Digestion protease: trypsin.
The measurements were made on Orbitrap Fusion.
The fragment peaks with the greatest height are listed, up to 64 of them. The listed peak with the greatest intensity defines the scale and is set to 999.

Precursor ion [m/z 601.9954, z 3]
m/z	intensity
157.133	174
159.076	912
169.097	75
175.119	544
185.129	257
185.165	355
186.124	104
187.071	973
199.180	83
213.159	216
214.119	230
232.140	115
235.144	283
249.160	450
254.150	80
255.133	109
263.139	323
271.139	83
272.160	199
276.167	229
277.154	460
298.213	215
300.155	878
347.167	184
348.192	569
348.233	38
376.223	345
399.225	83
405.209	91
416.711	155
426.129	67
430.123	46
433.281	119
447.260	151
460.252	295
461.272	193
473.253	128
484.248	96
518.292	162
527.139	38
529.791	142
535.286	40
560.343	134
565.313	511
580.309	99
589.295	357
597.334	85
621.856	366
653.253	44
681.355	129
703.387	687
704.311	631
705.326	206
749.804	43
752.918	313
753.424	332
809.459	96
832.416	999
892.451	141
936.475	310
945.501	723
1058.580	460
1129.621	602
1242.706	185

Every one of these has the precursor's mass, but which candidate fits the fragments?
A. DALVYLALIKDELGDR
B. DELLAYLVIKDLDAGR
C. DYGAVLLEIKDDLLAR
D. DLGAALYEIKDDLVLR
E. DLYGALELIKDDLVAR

A = DALVYLALIKDELGDR. b and y ions matched: 20 for A, 2 for B, 1 for C, 1 for D and 1 for E.

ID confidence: 0.90
Fragment annotation: y7 832.416 | b2 187.071 | a2 159.076 | b3 300.155 | y8 945.501 | y12^2+ 703.387 | y10 1129.621 | int YLA 348.192 | y1 175.119 | y10^2+ 565.313 | int YL 277.154 | y9 1058.580 | int YL-28 249.160 | y11^2+ 621.856 | y5 589.295 | int LV-28 185.165 | int LVY 376.223 | y13^2+ isotope 753.424 | int VY 263.139 | y13^2+ 752.918 | y4 460.252 | int VY-28 235.144 | int AL 185.129 | int LV 213.159 | int LAL 298.213 | a3 272.160 | y11 1242.706 | y3 347.167 | int AL-28 157.133 | y7^2+ 416.711 | int ALVY 447.260 | y9^2+ 529.791 | y8^2+ 473.253 | y14^2+ 809.459 | b4 399.225